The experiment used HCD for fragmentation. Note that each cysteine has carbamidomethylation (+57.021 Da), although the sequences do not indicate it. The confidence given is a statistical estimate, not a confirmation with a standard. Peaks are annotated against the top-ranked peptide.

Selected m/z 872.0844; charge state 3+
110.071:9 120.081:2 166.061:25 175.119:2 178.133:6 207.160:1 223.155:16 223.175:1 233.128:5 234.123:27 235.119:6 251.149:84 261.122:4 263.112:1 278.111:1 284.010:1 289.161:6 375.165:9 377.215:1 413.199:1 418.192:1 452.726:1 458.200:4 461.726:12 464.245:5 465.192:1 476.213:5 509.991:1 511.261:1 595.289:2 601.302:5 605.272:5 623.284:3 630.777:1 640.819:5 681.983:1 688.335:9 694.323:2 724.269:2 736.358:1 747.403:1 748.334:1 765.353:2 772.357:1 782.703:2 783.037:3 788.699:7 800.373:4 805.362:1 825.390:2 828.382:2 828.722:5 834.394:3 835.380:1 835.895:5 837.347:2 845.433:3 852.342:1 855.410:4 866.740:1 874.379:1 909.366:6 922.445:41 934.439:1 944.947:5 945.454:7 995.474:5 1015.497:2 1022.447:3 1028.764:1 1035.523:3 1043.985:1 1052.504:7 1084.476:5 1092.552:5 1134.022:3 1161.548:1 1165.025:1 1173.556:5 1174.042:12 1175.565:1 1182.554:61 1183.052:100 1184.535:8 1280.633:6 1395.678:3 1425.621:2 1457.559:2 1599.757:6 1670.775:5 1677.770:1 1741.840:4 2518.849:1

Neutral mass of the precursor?
Evaluating 3 × (m/z − 1.00728) gives 2613.231 Da.

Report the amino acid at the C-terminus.
Arginine, i.e. R.

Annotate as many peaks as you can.
- immonium H, 110.071
- immonium F, 120.081
- y1, 175.119
- a2, 223.155
- internal PY-CO, 233.128
- internal HP, 235.119
- b2, 251.149
- internal PY, 261.122
- internal YN, 278.111
- internal PYN, 375.165
- y3, 377.215
- y7++, 413.199
- y8-H2O++, 452.726
- y8++, 461.726
- y4, 464.245
- internal PYNT, 476.213
- b4, 511.261
- y5, 601.302
- internal PYNTF, 623.284
- y12++, 640.819
- y6, 688.335
- y22+++, 788.699
- y15++, 800.373
- y7, 825.390
- y23+++, 834.394
- y16++, 835.895
- b7-H2O, 855.410
- y8, 922.445
- y18++, 944.947
- y18++ isotope, 945.454
- y19++, 995.474
- b9, 1015.497
- y9, 1035.523
- y20-NH3++, 1043.985
- y20++, 1052.504
- y10, 1092.552
- y21++, 1134.022
- y22-H2O++, 1173.556
- y22-NH3++, 1174.042
- y22++, 1182.554
- y22++ isotope, 1183.052
- y12, 1280.633
- y13, 1395.678
- y15, 1599.757
- y16, 1670.775
- y17, 1741.840

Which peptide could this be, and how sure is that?
LHPYNTFAAGFN[Deamidated]STGLPHSHSTTR
Est. probability: 0.99